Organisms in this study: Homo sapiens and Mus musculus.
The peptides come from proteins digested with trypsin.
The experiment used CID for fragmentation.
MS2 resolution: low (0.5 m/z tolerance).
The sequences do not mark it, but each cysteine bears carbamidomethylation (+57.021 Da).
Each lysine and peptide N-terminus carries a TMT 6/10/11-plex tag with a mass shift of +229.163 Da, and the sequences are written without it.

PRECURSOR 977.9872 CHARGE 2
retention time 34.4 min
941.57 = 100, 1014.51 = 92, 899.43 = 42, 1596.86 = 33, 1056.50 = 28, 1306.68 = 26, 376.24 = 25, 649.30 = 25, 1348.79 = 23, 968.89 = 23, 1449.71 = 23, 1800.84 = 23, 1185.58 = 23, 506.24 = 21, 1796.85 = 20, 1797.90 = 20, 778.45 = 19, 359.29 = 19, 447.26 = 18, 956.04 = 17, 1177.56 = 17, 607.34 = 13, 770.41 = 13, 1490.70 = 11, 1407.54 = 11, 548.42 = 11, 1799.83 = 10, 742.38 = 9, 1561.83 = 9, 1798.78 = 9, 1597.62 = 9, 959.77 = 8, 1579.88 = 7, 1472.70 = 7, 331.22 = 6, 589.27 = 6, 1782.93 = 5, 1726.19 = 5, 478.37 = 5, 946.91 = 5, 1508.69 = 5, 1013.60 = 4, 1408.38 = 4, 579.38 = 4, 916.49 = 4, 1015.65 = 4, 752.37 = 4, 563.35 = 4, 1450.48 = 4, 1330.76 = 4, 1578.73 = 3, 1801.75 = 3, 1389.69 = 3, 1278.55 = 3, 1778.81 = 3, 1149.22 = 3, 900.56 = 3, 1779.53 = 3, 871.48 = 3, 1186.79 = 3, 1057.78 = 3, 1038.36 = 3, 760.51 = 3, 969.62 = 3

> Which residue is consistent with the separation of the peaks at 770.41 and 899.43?
For a gap of 129.02, the match is glutamate (E), with residue mass 129.04.

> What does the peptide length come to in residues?
12 residues.

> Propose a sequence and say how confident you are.
EFTYEDYETTAK 99%

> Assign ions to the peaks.
a1: 331.22
b1 or y1-NH3: 359.29
y1: 376.24
y2: 447.26
a2: 478.37
b2: 506.24
y3: 548.42
a3: 579.38
b3-H2O: 589.27
b3: 607.34
y4: 649.30
a4: 742.38
b4-H2O: 752.37
y5-H2O: 760.51
b4: 770.41
y5: 778.45
a5: 871.48
b5: 899.43
b5 13C: 900.56
y6: 941.57
p-H2O++: 968.89
b6: 1014.51
b6 13C: 1015.65
y7: 1056.50
b7: 1177.56
y8: 1185.58
a8: 1278.55
b8: 1306.68
y9-H2O: 1330.76
y9: 1348.79
b9-H2O: 1389.69
b9: 1407.54
b9 13C: 1408.38
y10: 1449.71
b10-H2O: 1490.70
b10: 1508.69
b11-H2O: 1561.83
y11-H2O: 1578.73
y11: 1596.86

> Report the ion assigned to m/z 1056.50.
At m/z 1056.50 the ion is y7, which denotes the last 7 residues (DYETTAK), charge 1+.

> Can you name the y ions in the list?
y1, y2, y3, y4, y5, y6, y7, y8, y9, y10 and y11.

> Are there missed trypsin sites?
No site was missed.

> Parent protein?
Purine nucleoside phosphorylase (Pnp, P23492, Mus musculus), residues 4 to 15 (other genes whose proteins hold it: 2).